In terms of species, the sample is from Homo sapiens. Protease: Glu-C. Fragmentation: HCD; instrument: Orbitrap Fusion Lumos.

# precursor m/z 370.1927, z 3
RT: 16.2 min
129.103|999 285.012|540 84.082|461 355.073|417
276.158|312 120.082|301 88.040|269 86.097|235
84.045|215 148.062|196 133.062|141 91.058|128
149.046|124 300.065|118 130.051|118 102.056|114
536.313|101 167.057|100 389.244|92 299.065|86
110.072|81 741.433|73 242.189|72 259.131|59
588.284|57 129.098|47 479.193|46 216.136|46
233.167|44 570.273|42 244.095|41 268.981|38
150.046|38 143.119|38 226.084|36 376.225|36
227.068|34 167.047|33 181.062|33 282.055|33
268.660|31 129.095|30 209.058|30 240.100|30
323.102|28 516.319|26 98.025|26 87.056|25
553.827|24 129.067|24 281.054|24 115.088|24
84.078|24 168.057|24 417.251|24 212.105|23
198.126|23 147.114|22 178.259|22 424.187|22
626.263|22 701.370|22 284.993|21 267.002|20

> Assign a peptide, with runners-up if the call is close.
DQNSKFIKE
Certainty: confident

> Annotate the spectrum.
E-H2O immonium (84.05) | K-NH3 immonium (84.08) | L/I immonium (86.10) | N immonium (87.06) | a1 (88.04) | E immonium (102.06) | F immonium (120.08) | y1-H2O (130.05) | y1 (148.06) | b2-H2O (226.08) | b2-NH3 (227.07) | b2 (244.10) | y2-NH3 (259.13) | y4^2+ (268.66) | y2 (276.16) | y6^2+ (376.23) | y3 (389.24) | y4 (536.31)

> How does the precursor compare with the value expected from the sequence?
We calculate m/z 370.1926, so the error is +0.2 ppm.

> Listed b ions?
b2.

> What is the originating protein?
Myosin-10 (MYH10, P35580), residues 992 to 1000.